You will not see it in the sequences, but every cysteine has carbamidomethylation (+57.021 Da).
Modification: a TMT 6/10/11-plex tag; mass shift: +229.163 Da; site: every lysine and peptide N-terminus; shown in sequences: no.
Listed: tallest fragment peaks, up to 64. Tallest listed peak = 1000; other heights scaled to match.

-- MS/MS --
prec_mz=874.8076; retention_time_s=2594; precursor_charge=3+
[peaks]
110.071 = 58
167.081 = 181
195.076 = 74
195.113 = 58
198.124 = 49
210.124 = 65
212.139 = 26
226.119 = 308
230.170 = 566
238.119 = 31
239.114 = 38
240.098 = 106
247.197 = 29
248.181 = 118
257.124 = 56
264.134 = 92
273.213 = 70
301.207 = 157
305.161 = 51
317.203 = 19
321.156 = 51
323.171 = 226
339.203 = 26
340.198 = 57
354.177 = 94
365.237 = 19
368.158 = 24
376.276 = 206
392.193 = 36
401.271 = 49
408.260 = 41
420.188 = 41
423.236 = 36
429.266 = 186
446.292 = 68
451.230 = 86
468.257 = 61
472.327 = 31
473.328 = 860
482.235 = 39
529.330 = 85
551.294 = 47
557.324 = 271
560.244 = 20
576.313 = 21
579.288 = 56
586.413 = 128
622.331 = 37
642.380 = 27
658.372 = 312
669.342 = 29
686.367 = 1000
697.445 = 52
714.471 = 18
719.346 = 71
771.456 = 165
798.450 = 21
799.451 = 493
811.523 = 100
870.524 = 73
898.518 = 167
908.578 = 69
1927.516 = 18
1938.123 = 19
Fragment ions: 376.276 is y1 | 473.328 is y2 | 586.413 is y3 | 714.471 is y4 | 811.523 is y5 | 908.578 is y6 | 301.207 is b1 | 429.266 is b2 | 557.324 is b3 | 686.367 is b4 | 799.451 is b5 | 898.518 is b6 | 697.445 is y4-NH3 | 669.342 is b4-NH3 | 273.213 is a1 | 401.271 is a2 | 529.330 is a3 | 658.372 is a4 | 771.456 is a5 | 870.524 is a6 | 195.113 is int(PP) | 198.124 is int(PQ-CO) | 226.119 is int(PQ) | 257.124 is int(QQ) | 323.171 is int(PPQ) | 339.203 is int(PQL) | 354.177 is int(PQQ) | 451.230 is int(PPQQ) | 482.235 is int(PQQQ) | 579.288 is int(PPQQQ) | 230.170 is cleaved tag
Leading candidate: AQQELVPPQQQAS[Phospho]PPQLPK, 0.99
Chemical formula: C108[13C]8H191N28[15N]2O36P; Monoisotopic mass: 2621.3984 Da; Backbone bonds with an ion: 12 of 18; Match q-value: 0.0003; Protein: Protein transport protein Sec16A (SEC16A, O15027); Location: 1057-1075

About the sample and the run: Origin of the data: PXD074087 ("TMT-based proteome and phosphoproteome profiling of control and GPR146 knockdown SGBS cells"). The origin of the sample is Homo sapiens. Cleaved with trypsin. The fragmentation method was HCD, and the measurements were made on Orbitrap Fusion Lumos.